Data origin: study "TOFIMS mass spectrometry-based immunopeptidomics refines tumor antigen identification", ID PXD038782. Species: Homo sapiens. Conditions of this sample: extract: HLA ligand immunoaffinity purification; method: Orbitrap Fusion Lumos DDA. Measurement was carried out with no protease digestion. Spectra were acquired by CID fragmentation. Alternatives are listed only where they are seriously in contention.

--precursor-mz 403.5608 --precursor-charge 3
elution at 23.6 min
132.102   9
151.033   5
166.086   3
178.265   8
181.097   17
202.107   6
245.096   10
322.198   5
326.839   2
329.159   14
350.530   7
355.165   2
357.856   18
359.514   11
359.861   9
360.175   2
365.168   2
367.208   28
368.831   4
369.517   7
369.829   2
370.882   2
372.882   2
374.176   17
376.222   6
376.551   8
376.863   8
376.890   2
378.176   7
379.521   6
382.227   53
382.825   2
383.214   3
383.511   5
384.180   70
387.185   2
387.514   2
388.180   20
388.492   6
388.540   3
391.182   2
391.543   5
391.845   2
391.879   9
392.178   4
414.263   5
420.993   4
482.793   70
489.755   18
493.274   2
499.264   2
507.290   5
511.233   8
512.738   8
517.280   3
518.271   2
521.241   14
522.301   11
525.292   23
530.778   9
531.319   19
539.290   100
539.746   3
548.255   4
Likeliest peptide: M(+15.99)PHRGRLNVL
Confidence in the match: 99%
Lower-ranked matches: -
Elemental formula: C51H89N19O13S
Precursor error: -0.2 ppm
Precursor neutral mass: 1207.661 Da
Residues the ladder does not order: R4-N8
Annotation: 539.290 = b9^2 | 482.793 = y8^2 | 382.227 = precursor-CH4SO^3 | 531.319 = y9^2 | 489.755 = b8^2 | 181.097 = b2-CH4SO | 245.096 = b2 | 530.778 = b9-NH3^2 | 132.102 = y1 | 507.290 = int. HRGR | 414.263 = y7^2 | 322.198 = y8^3